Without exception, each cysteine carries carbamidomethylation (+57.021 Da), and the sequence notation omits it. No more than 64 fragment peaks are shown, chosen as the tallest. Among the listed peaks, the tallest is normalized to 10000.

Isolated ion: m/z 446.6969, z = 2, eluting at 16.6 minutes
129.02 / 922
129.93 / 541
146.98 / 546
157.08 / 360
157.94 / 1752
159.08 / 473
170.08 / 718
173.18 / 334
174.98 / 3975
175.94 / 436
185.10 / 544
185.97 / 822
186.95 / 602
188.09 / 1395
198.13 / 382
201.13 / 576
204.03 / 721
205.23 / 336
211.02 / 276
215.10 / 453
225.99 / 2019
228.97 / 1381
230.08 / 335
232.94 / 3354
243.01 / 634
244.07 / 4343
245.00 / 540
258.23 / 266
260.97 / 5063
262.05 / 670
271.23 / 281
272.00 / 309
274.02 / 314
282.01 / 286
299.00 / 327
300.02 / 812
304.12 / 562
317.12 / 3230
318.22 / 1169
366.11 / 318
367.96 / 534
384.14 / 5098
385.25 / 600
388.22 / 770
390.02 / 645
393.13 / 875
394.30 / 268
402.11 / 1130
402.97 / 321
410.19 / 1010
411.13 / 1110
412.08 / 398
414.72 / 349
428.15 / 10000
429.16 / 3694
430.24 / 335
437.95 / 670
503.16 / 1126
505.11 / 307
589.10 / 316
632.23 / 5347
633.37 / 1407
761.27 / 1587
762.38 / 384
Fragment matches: y1+ (174.98) | y2+ (274.02) | y3+ (388.22) | y4+ (503.16) | y5+ (632.23) | y5++ (317.12) | y6+ (761.27) | b2+ (260.97) | b3+ (390.02) | b4+ (505.11) | y1-H2O+ (157.08) | y1-NH3+ (157.94) | b2-H2O+ (243.01) | a2+ (232.94) | y5+ 13C (633.37) | y6+ 13C (762.38)
Match: MEEDNVR (prob. 99%)
Modified residues: none
Elemental formula: C34H57N11O15S
Calculated mass: 891.3756 Da
Mass error: +4.0 ppm
Share of listed intensity explained: 38%
Backbone bonds with an ion: 6 of 6
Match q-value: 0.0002
Measured neutral mass: 891.379 Da
Order taken from the database: none

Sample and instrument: The sample analysed here came from Escherichia coli. Protease for the digest: trypsin. The spectra come from LTQ Orbitrap Elite, and fragmentation was by CID. The fragment scans are low resolution (about ±0.5 m/z).